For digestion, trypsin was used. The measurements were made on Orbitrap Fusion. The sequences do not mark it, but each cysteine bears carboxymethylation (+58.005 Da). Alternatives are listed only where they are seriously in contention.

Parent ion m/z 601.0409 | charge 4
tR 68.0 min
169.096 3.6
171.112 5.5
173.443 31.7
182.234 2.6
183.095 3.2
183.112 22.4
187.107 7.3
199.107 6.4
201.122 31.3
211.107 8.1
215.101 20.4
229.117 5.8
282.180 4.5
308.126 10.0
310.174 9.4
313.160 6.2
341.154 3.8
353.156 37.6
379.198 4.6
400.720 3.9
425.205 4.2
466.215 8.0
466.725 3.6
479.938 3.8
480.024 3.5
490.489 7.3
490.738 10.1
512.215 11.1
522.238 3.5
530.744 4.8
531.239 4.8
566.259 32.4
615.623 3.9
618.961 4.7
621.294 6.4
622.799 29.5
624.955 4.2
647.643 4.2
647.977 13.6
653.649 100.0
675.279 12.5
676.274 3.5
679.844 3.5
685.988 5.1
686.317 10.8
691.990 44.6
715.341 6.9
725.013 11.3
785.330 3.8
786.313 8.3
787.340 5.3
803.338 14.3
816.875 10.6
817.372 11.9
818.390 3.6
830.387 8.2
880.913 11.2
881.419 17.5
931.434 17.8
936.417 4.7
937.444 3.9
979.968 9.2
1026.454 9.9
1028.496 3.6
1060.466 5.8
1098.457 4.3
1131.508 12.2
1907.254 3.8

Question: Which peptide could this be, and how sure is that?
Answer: EVVDPTKCNLLAEKQYGFCK
Probability correct: 0.99

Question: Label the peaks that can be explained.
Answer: 171.112 is internal PT-CO, 187.107 is internal VD-CO, 199.107 is internal PT, 201.122 is a2, 211.107 is b2-H2O, 215.101 is internal VD, 229.117 is b2, 308.126 is y2, 310.174 is b3-H2O, 425.205 is b4-H2O, 466.215 is y7^2+, 512.215 is y4, 530.744 is y8^2+, 566.259 is y9^2+, 621.294 is y15^3+, 622.799 is y10^2+, 653.649 is y16^3+, 675.279 is y5, 691.990 is y17^3+, 715.341 is internal PTKCNL, 725.013 is y18^3+, 786.313 is y6-NH3, 803.338 is y6, 816.875 is y13^2+, 817.372 is y13^2+ M+1, 880.913 is y14^2+, 881.419 is y14^2+ M+1, 931.434 is y7, 979.968 is y16^2+, 1026.454 is b9-H2O, 1060.466 is y8, 1131.508 is y9

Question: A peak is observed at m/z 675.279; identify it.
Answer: m/z 675.279 is due to y5, that is, the last 5 residues (YGFCK), charge 1+.

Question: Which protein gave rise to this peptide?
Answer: Alpha-2-HS-glycoprotein (AHSG, P12763, Bos taurus), residues 212 to 231.

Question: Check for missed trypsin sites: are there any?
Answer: The chain stayed uncut after K7 and K14, which makes 2.

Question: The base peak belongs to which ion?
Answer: That peak, m/z 653.649, is y16^3+: the last 16 residues (PTKCNLLAEKQYGFCK), charge 3+.